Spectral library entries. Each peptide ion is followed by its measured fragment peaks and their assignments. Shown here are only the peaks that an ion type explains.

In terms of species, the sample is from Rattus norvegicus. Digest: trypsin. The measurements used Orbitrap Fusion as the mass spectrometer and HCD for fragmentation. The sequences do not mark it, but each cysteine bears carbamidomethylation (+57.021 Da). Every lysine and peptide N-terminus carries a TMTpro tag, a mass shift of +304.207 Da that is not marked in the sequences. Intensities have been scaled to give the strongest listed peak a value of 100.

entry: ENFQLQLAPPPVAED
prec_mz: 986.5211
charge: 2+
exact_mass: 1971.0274
mz: [120.081, 141.102, 167.118, 169.097, 169.133, 171.113, 173.092, 195.113, 197.128, 201.087, 242.150, 245.077, 263.087, 268.165, 292.165, 294.181, 305.214, 316.114, 334.124, 365.218, 391.234, 397.208, 406.262, 434.257, 462.271, 494.260, 530.245, 548.300, 591.313, 609.288, 627.298, 667.374, 695.368, 706.341, 724.351, 795.431, 806.400, 823.427, 908.516, 936.511, 1036.572, 1046.560, 1047.541, 1064.569, 1177.651, 1248.687]
intensity: [6, 3, 7, 3, 25, 2, 5, 20, 25, 15, 3, 6, 3, 16, 2, 23, 5, 2, 7, 25, 29, 11, 3, 14, 20, 18, 25, 18, 15, 4, 100, 8, 16, 2, 83, 5, 2, 42, 3, 17, 4, 2, 4, 27, 6, 2]
assignment: ["imm F", "internal AP-CO", "internal PP-CO", "internal AP", "internal PV-CO", "internal VA", "internal AE-CO", "internal PP", "internal PV", "internal AE", "internal QL", "y2-H2O", "y2", "internal PVA", "internal PPP", "internal PPV", "whole tag", "y3-H2O", "y3", "internal PPVA", "internal PPPV", "internal PVAE", "a1", "b1", "internal PPPVA", "internal PPVAE", "y5", "b2", "internal PPPVAE", "y6-H2O", "y6", "a3", "b3", "y7-H2O", "y7", "a4", "b4-NH3", "b4", "a5", "b5", "a6", "b6-H2O", "b6-NH3", "b6", "b7", "b8"]
Est. probability: 99%

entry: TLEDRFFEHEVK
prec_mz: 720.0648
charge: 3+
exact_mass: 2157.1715
mz: [120.081, 305.214, 406.262, 451.320, 460.261, 519.345, 550.389, 580.286, 648.389, 661.419, 671.851, 679.431, 698.388, 740.381, 755.903, 763.417, 804.903, 816.490, 854.435, 902.487, 1342.695, 1608.800]
intensity: [26, 42, 32, 100, 9, 13, 60, 8, 28, 9, 11, 31, 26, 18, 11, 32, 32, 19, 11, 9, 15, 12]
assignment: ["imm F", "whole tag", "b1", "y1", "b5++", "b2", "y2", "internal RFFE", "b3", "y3-H2O", "b8++", "y3", "y8++", "b9++", "y9++", "b4", "b10++", "y4", "b11++", "b5-NH3", "b8", "b10"]
Est. probability: 99%

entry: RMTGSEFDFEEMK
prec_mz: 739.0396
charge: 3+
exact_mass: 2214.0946
mz: [120.081, 235.108, 249.123, 263.103, 277.118, 305.214, 406.160, 451.320, 461.316, 483.753, 557.288, 575.329, 582.360, 614.801, 676.377, 688.335, 693.392, 711.403, 733.401, 752.856, 808.373, 817.378, 820.431, 822.435, 840.446, 938.505, 949.473, 966.499, 987.514, 1211.569, 1228.594, 1476.708, 1504.704, 1605.751, 1633.747]
intensity: [52, 12, 10, 9, 9, 17, 5, 74, 6, 22, 6, 7, 47, 100, 5, 13, 10, 28, 5, 14, 5, 9, 7, 5, 11, 11, 12, 18, 11, 12, 46, 8, 6, 7, 6]
assignment: ["imm F", "internal FD-CO", "internal EF-CO", "internal FD", "internal EF", "whole tag", "internal FEE", "y1", "b1", "b6++", "b7++", "b2-NH3", "y2", "b8++", "b3-NH3", "b9++", "y3-H2O", "y3", "b4-NH3", "b10++", "b11-H2O++", "b11++", "b5-NH3", "y4-H2O", "y4", "a6", "b6-NH3", "b6", "y5", "b8-NH3", "b8", "a10", "b10", "y11-H2O", "b11"]
Est. probability: 99%